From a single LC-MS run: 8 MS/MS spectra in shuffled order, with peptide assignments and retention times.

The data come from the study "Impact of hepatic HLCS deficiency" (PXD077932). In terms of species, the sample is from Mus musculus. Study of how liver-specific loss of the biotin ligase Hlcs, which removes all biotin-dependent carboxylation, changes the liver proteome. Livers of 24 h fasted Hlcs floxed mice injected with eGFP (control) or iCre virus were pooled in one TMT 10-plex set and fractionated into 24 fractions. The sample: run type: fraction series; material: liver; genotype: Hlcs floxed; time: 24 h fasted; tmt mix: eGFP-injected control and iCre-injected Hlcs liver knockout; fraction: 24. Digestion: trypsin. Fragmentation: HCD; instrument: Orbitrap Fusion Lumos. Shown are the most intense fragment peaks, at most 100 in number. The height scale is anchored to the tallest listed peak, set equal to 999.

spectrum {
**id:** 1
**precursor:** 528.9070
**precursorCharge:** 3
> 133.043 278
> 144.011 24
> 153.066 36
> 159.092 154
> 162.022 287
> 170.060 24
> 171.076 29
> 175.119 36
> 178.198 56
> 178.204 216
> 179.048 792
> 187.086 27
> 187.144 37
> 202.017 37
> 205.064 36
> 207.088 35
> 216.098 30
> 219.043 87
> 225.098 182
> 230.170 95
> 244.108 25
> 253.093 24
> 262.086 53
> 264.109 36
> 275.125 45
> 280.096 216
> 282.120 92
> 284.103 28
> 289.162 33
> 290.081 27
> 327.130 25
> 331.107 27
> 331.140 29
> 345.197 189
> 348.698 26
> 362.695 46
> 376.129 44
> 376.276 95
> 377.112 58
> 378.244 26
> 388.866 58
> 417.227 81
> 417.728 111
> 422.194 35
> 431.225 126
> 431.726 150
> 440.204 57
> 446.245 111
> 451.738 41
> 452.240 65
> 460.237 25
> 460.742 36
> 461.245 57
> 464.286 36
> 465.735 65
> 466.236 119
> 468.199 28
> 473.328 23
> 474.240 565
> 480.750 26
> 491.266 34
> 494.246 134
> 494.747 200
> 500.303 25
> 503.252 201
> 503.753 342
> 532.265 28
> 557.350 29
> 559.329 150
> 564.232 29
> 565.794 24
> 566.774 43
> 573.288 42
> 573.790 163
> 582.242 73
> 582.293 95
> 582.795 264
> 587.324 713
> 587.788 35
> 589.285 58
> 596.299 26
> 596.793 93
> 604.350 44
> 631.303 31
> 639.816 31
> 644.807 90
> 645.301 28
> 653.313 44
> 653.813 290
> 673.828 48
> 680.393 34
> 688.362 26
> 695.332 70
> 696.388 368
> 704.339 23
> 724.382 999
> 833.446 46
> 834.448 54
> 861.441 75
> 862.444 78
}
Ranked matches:
- [TMT6plex]-DELHHSGWNTC[Carbamidomethyl] - high, 99%
Peak assignments:
mz,ion
133.04,C(cam) immonium
159.09,W immonium
179.05,y1
207.09,internal HS-H2O
216.10,internal NT
225.10,internal HS
230.17,whole tag
244.11,internal GW
262.09,y2-H2O
264.11,internal HSG-H2O
275.13,internal HH
280.10,y2
282.12,internal HSG
331.14,internal SGW
345.20,b1
362.70,b4(2+)
376.13,y3-H2O
377.11,y3-NH3
431.23,b5(2+)
446.25,a2
465.74,b6-H2O(2+)
468.20,internal HSGW
474.24,b2
494.25,b7-H2O(2+)
503.25,b7(2+)
559.33,a3
587.32,b3
653.31,b9(2+)
696.39,a4
724.38,b4
833.45,a5
861.44,b5
862.44,b5 M+1
Retention time: 35.8 min

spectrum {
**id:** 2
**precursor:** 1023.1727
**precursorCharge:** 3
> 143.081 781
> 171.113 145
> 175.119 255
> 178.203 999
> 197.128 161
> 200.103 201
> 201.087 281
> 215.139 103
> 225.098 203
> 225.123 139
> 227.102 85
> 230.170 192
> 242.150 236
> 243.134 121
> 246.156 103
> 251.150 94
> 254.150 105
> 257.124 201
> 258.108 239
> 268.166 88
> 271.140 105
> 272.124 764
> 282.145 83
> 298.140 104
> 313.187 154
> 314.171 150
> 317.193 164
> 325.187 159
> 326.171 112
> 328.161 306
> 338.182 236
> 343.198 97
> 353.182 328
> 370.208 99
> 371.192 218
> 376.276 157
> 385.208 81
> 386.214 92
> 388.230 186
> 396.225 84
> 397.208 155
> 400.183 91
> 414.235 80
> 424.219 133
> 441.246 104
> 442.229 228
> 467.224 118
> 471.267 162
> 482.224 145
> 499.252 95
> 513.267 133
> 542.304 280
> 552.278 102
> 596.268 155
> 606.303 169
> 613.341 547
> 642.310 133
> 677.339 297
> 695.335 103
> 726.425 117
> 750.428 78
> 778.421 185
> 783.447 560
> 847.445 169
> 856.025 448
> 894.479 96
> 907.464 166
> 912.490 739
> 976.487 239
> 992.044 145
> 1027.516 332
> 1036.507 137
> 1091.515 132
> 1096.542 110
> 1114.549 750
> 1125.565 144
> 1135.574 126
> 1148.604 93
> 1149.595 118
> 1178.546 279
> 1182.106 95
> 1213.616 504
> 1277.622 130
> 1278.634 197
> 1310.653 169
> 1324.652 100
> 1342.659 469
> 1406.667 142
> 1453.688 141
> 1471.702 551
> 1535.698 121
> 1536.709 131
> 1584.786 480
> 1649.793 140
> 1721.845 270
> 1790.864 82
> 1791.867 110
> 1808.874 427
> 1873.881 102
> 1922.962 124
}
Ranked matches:
- AAELGAELGAQAISHLEEVSDEGIAAM[Oxidation]AAAR - high, 99%
Peak assignments:
mz,ion
143.08,b2
175.12,y1
242.15,internal LGA
246.16,y2
257.12,internal GAQ
258.11,internal GAE
271.14,internal AQA
272.12,b3
313.19,internal QAI
314.17,internal AEL
317.19,y3
328.16,internal GAQA
338.18,internal ISH
370.21,internal LGAQ
371.19,internal AELG
385.21,b4
388.23,y4
414.24,a5
442.23,b5
467.22,internal SHLE
471.27,y5-CH4SO
513.27,b6
542.30,y6-CH4SO
606.30,y6
613.34,y7-CH4SO
642.31,b7
677.34,y7
726.43,y8-CH4SO
783.45,y9-CH4SO
847.45,y9
912.49,y10-CH4SO
976.49,y10
1027.52,y11-CH4SO
1091.52,y11
1114.55,y12-CH4SO
1178.55,y12
1213.62,y13-CH4SO
1277.62,y13
1278.63,y13 M+1
1342.66,y14-CH4SO
1406.67,y14
1471.70,y15-CH4SO
1535.70,y15
1536.71,y15 M+1
1584.79,y16-CH4SO
1721.85,y17-CH4SO
1808.87,y18-CH4SO
Retention time: 72.9 min

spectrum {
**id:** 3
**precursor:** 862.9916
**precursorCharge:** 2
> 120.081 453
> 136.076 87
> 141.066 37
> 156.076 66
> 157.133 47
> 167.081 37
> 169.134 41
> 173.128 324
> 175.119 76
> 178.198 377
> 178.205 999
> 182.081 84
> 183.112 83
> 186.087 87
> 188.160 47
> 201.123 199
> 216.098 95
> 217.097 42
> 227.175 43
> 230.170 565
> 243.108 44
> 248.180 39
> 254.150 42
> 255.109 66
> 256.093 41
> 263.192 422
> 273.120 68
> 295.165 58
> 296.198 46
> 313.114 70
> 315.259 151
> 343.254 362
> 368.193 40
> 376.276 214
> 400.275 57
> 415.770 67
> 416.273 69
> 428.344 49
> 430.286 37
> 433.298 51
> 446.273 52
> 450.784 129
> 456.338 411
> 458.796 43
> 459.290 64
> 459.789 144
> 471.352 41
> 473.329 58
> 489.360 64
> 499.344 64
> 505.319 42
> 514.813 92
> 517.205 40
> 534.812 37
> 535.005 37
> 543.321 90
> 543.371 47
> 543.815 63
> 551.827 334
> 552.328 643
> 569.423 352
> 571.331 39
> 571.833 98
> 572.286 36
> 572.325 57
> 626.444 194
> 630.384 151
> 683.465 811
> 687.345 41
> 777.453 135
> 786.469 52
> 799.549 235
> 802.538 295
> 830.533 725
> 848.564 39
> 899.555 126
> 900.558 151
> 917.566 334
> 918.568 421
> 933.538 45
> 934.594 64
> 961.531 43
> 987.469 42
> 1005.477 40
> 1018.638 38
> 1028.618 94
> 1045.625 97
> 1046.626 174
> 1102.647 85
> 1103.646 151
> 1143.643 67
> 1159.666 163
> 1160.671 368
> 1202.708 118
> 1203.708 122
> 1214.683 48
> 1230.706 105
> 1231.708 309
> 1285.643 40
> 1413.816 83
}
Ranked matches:
- [TMT6plex]-IILGGFSQGGALSLY - high, 99%
Peak assignments:
mz,ion
120.08,F immonium
136.08,Y immonium
182.08,y1
186.09,internal GGA
230.17,whole tag
243.11,internal QGG
255.11,internal SQG-H2O
273.12,internal SQG
295.17,y2
315.26,a1
343.25,b1
428.34,a2
456.34,b2
569.42,b3
626.44,b4
683.47,b5
802.54,a6
830.53,b6
899.56,b7-H2O
917.57,b7
1045.63,b8
1102.65,b9
1159.67,b10
1202.71,a11
1203.71,a11 M+1
1230.71,b11
Retention time: 79.7 min

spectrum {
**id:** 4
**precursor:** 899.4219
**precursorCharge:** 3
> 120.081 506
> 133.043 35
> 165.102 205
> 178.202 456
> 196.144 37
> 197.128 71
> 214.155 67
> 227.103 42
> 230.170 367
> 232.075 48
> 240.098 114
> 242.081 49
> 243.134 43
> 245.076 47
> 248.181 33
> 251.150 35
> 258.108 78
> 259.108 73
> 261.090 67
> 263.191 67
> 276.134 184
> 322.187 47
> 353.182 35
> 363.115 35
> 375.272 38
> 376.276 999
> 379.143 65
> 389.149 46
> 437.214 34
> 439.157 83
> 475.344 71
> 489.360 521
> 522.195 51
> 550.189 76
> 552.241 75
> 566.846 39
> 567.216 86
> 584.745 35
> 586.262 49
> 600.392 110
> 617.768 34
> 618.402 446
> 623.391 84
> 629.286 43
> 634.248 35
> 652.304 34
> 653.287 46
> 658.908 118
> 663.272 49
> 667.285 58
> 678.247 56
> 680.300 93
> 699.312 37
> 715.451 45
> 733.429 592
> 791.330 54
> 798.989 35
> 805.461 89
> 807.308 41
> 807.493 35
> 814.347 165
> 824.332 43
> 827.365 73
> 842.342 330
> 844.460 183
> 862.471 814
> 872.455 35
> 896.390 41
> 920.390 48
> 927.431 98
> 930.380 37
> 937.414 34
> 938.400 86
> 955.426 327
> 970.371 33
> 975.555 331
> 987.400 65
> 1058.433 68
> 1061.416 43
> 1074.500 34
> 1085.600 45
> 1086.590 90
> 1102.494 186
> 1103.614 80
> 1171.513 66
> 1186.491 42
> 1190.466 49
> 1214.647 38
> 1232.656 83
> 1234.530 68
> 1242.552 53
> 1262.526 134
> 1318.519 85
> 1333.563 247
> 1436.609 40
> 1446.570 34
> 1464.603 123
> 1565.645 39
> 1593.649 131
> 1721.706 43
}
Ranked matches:
- FQQDDAHIFC[Carbamidomethyl]AMEQIEDEIK[TMT6plex] - high, 99%
Peak assignments:
mz,ion
120.08,F immonium
133.04,C(cam) immonium
230.17,whole tag
232.08,internal C[Carbamidomethyl]A
240.10,internal EQ-H2O
243.13,internal IE
245.08,internal ED
251.15,internal HI
258.11,internal EQ
259.11,b2-NH3
261.09,internal ME
276.13,b2
322.19,internal AHI
363.12,internal C[Carbamidomethyl]AM
376.28,y1
379.14,internal FC[Carbamidomethyl]A
389.15,internal MEQ
437.21,internal DAHI
439.16,internal DDAH
489.36,y2
600.39,y3-H2O
618.40,y3
634.25,b5
667.29,b11(2+)
733.43,y4
814.35,a7
824.33,b7-H2O
842.34,b7
844.46,y5-H2O
862.47,y5
927.43,a8
937.41,b8-H2O
938.40,b8-NH3
955.43,b8
975.56,y6
1074.50,a9
1085.60,y7-H2O
1086.59,y7-NH3
1102.49,b9
1103.61,y7
1214.65,y8-H2O
1232.66,y8
1234.53,a10
1262.53,b10
1333.56,b11
1436.61,a12
1464.60,b12
1565.65,a13
1593.65,b13
1721.71,b14
Retention time: 73.5 min

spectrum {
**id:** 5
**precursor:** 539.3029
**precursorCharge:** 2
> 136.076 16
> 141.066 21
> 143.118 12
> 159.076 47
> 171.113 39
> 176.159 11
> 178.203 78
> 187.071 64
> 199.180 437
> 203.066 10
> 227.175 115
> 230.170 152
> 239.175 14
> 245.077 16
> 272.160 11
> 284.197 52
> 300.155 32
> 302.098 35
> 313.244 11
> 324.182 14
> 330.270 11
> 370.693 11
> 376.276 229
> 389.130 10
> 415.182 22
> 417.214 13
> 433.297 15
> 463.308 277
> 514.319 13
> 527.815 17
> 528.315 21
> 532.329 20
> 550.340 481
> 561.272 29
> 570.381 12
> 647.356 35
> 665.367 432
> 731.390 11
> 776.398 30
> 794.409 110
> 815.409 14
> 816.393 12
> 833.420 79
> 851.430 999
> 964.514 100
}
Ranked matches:
- ILGEDSSK[TMT6plex] - high, 99%
Peak assignments:
mz,ion
143.12,internal LG-CO
159.08,internal GE-CO
171.11,internal LG
187.07,internal GE
199.18,a2
203.07,internal DS
227.18,b2
230.17,whole tag
245.08,internal ED
284.20,b3
300.16,internal LGE
302.10,internal GED
324.18,y4-H2O(2+)
376.28,y1
389.13,internal GEDS
415.18,internal LGED
417.21,y6-H2O(2+)
463.31,y2
532.33,y3-H2O
550.34,y3
647.36,y4-H2O
665.37,y4
776.40,y5-H2O
794.41,y5
833.42,y6-H2O
851.43,y6
964.51,y7
Retention time: 30.5 min

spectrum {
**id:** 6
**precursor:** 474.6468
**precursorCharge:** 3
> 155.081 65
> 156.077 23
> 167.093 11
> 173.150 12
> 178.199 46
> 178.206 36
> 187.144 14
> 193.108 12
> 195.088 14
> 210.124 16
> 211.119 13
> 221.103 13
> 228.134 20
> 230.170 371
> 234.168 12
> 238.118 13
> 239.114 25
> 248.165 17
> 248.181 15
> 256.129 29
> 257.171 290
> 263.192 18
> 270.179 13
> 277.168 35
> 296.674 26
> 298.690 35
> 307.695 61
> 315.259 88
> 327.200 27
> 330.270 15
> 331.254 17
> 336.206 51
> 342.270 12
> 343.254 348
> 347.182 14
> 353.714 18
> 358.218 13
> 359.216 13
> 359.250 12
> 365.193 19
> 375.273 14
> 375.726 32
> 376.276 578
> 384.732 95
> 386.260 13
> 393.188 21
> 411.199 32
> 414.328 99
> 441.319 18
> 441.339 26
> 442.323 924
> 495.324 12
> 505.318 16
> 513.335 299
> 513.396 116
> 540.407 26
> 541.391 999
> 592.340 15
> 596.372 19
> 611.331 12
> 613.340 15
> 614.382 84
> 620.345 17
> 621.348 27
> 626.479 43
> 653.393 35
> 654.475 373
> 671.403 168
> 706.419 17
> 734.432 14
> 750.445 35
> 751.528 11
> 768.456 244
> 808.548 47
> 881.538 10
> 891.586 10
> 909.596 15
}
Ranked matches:
- [TMT6plex]-LVVLPGTHK[TMT6plex] - high, 99%
Peak assignments:
mz,ion
155.08,internal PG
211.12,internal TH-CO
221.10,internal TH-H2O
230.17,whole tag
238.12,internal PGT-H2O
239.11,internal TH
256.13,internal PGT
257.17,y2(2+)
298.69,y3-H2O(2+)
307.70,y3(2+)
315.26,a1
327.20,y4-H2O(2+)
336.21,y4(2+)
343.25,b1
359.25,y1-NH3
375.73,y5-H2O(2+)
376.28,y1
384.73,y5(2+)
393.19,internal PGTH
414.33,a2
442.32,b2
495.32,y2-H2O
513.34,y2
513.40,a3
541.39,b3
596.37,y3-H2O
614.38,y3
626.48,a4
653.39,y4-H2O
654.48,b4
671.40,y4
750.45,y5-H2O
751.53,b5
768.46,y5
808.55,b6
881.54,y6
891.59,b7-H2O
909.60,b7
Retention time: 54.4 min

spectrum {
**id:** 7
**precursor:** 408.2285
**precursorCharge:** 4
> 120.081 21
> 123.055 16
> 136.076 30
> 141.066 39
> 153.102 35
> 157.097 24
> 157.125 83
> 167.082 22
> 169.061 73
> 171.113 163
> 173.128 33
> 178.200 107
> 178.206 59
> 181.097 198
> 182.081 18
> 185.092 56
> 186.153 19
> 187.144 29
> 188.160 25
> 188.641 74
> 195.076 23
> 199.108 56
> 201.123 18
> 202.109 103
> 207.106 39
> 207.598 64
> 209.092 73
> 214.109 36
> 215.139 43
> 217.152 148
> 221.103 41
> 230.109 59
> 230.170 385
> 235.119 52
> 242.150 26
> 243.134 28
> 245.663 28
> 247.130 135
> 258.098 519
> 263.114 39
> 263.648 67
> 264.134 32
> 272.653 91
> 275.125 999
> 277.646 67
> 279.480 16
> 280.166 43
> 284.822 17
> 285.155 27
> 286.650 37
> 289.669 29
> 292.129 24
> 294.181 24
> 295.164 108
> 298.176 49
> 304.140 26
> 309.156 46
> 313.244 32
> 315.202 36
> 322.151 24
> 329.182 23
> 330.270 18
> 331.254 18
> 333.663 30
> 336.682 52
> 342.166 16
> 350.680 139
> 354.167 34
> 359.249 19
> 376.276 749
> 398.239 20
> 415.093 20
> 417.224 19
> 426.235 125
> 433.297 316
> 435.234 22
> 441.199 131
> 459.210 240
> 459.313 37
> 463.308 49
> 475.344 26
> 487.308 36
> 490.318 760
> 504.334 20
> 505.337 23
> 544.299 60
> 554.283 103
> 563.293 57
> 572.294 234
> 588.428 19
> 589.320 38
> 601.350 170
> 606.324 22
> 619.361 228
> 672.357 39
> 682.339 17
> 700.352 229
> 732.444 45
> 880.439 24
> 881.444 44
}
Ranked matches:
- HHPSIQPTLEGGK[TMT6plex] - high, 99%
Peak assignments:
mz,ion
157.10,internal PS-CO
167.08,internal PS-H2O
171.11,internal PT-CO
173.13,internal SI-CO
181.10,internal PT-H2O
185.09,internal PS
187.14,internal TL-CO
188.64,y1(2+)
199.11,internal PT
201.12,internal SI
215.14,internal TL
217.15,y2(2+)
221.10,b4-H2O(2+)
230.11,b4(2+)
230.17,whole tag
235.12,internal HP
242.15,internal IQ
243.13,internal LE
245.66,y3(2+)
247.13,a2
275.13,b2
277.65,b5-H2O(2+)
280.17,internal PSI-H2O
286.65,b5(2+)
298.18,internal PSI
304.14,internal HPS-H2O
322.15,internal HPS
329.18,internal SIQ
342.17,b6-NH3(2+)
350.68,b6(2+)
354.17,b3-H2O
359.25,y1-NH3
376.28,y1
426.24,internal PSIQ
433.30,y2
435.23,internal HPSI
441.20,b4-H2O
459.21,b4
490.32,y3
544.30,a5
554.28,b5-H2O
572.29,b5
601.35,y4-H2O
619.36,y4
672.36,a6
682.34,b6-H2O
700.35,b6
732.44,y5
880.44,b8-H2O
Retention time: 31.8 min

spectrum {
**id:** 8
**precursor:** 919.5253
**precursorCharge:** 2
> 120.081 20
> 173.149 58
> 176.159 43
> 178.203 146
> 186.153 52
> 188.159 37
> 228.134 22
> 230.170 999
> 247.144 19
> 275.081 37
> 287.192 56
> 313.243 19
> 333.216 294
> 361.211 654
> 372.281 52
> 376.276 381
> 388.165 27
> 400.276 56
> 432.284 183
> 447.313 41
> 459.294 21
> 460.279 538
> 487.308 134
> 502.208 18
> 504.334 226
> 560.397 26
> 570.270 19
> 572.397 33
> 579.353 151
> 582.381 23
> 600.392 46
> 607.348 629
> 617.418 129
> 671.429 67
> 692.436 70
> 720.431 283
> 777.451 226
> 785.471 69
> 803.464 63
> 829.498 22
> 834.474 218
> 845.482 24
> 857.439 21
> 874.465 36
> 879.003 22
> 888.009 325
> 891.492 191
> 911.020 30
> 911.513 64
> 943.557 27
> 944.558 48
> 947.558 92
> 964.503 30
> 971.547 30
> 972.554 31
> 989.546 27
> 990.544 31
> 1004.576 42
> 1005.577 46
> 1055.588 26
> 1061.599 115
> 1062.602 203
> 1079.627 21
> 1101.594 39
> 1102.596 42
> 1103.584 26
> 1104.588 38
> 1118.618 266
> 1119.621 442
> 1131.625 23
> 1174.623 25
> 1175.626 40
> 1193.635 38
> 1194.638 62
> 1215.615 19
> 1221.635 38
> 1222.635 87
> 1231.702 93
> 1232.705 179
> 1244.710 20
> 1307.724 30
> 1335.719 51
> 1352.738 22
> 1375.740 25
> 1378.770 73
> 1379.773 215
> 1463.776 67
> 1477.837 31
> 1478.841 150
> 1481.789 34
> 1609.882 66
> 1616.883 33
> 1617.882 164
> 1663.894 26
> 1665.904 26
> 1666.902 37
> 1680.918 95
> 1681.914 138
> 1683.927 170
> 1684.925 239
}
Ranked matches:
- [TMT6plex]-MVFIGGINC[Carbamidomethyl]LQK[TMT6plex] - high, 99%
Peak assignments:
mz,ion
120.08,F immonium
228.13,internal IN
230.17,whole tag
247.14,internal VF
275.08,internal NC[Carbamidomethyl]
333.22,a1
361.21,b1
376.28,y1
388.17,internal INC[Carbamidomethyl]
432.28,a2
460.28,b2
487.31,y2-NH3
504.33,y2
579.35,a3
600.39,y3-NH3
607.35,b3
617.42,y3
692.44,a4
720.43,b4
777.45,b5
834.47,b6
874.47,y5-NH3
891.49,y5
911.02,precursor-NH3(2+)
947.56,b7
1004.58,y6
1005.58,y6 M+1
1061.60,b8
1101.59,y8-NH3
1102.60,y8-NH3 M+1
1118.62,y8
1193.64,a9
1221.64,b9
1231.70,y9
1378.77,y10
1477.84,y11
Retention time: 67.8 min